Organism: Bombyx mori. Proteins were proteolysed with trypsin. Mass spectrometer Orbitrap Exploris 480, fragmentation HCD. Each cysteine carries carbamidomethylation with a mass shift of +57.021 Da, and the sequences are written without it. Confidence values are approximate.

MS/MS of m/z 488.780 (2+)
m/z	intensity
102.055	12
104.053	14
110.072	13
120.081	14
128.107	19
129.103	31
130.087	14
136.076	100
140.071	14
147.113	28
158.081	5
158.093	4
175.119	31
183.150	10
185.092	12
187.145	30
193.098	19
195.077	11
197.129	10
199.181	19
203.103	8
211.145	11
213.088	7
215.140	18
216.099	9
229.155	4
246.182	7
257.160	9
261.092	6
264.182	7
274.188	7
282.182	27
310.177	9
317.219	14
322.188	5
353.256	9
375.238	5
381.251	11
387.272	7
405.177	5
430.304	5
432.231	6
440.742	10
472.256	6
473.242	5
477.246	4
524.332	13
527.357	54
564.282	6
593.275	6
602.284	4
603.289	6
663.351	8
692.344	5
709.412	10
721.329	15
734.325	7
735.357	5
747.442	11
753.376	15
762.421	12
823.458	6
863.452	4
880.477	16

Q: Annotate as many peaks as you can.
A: y1 (147.113); y3 (317.219); y5 (564.282); y6 (663.351); y7 (762.421); b2 (215.140); y1-H2O (129.103); y1-NH3 (130.087); b2-H2O (197.129); a2 (187.145)

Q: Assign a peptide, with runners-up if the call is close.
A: TLVVCSGIK
Match probability: 99%
Alternative assignments: n/a

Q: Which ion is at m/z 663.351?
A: At m/z 663.351 the ion is y6, which denotes the last 6 residues (VCSGIK), charge 1+.